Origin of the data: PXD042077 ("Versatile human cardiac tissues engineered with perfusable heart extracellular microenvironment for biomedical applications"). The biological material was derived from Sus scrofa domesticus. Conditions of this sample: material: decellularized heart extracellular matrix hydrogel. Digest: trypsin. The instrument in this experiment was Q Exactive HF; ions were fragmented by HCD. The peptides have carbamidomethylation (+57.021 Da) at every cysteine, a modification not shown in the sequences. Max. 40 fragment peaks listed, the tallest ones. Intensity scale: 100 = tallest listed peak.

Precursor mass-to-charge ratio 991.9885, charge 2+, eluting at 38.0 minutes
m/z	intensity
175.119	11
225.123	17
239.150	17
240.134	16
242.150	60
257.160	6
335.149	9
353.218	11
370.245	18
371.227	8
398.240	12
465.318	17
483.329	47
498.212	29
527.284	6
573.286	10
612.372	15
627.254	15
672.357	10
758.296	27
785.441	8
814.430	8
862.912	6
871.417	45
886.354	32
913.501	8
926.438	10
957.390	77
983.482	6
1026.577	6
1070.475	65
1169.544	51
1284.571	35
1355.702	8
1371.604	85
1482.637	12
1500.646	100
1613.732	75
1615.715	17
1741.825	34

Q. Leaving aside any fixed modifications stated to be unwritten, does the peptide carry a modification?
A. No, none.

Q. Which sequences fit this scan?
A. IQKLESDVLAQMEYCR
Confidence in the match: 0.99
Other candidates: none

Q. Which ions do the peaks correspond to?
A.
175.12 y1
225.12 b2-NH3
242.15 b2
257.16 int QK
335.15 y2
353.22 b3-NH3
370.25 b3
371.23 int KLE
465.32 b4-H2O
483.33 b4
498.21 y3
612.37 b5
627.25 y4
758.30 y5
814.43 b7
871.42 y14(2+)
886.35 y6
913.50 b8
926.44 y15-H2O(2+)
957.39 y7
983.48 precursor-NH3(2+)
1026.58 b9
1070.48 y8
1169.54 y9
1284.57 y10
1371.60 y11
1482.64 y12-H2O
1500.65 y12
1613.73 y13
1741.83 y14